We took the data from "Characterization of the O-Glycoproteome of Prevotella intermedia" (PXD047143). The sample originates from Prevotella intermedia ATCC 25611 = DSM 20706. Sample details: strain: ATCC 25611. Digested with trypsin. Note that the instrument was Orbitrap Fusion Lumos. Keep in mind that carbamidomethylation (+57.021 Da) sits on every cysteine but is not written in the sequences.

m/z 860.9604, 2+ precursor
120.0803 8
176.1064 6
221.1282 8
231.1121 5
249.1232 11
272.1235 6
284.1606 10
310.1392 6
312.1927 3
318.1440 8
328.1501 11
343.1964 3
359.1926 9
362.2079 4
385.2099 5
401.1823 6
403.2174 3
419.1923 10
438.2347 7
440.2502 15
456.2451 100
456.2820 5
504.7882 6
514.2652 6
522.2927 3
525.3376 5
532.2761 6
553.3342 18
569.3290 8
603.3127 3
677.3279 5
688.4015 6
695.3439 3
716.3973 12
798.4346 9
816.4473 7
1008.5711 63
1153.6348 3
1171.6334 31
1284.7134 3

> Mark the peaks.
imm F (120.0803), a2 (221.1282), b2-H2O (231.1121), b2 (249.1232), int. PPD (310.1392), int. PIT (312.1927), b3-H2O (318.1440), int. ITQ (343.1964), y3 (359.1926), int. TSTL (403.2174), b4-H2O (419.1923), y4-H2O (438.2347), int. PITQ (440.2502), y4 (456.2451), int. ITQI (456.2820), y9++ (504.7882), b5-H2O (532.2761), int. PITQI (553.3342), y5 (569.3290), b6-H2O (695.3439), y7 (798.4346), y9 (1008.5711), y10 (1171.6334), y11 (1284.7134)

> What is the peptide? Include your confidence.
- FTSTLYPITQIPPDK (prob. 99%)